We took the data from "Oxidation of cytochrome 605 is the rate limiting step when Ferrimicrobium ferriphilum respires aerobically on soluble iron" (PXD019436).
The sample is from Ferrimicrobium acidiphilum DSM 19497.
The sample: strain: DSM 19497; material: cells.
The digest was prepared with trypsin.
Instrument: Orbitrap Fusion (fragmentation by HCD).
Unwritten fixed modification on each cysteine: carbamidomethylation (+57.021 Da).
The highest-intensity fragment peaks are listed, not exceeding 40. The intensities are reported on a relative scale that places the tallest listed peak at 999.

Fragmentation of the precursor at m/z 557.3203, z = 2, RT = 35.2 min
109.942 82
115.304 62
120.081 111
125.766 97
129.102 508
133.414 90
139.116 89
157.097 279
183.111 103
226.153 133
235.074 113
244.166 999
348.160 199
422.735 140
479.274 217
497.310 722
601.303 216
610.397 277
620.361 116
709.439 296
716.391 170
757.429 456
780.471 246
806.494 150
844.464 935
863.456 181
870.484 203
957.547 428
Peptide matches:
1. GVLSM[Oxidation]LPGVPK, probability 99%
Monoisotopic mass: 1112.6264 Da; Bond coverage: 6 of 10; Source protein: Signal recognition particle protein (ffh, A0A0D8FVN2); Residues: 345-355; Order not fixed by the main ion series: G1-V2, P7-V9, P10-K11
Matched peaks: 129.102 is a2, 157.097 is b2, 235.074 is int. SM[Oxidation], 244.166 is y2, 348.160 is int. LSM[Oxidation], 422.735 is y8++, 479.274 is y9++, 497.310 is y5, 610.397 is y6, 757.429 is y7, 844.464 is y8, 870.484 is b9, 957.547 is y9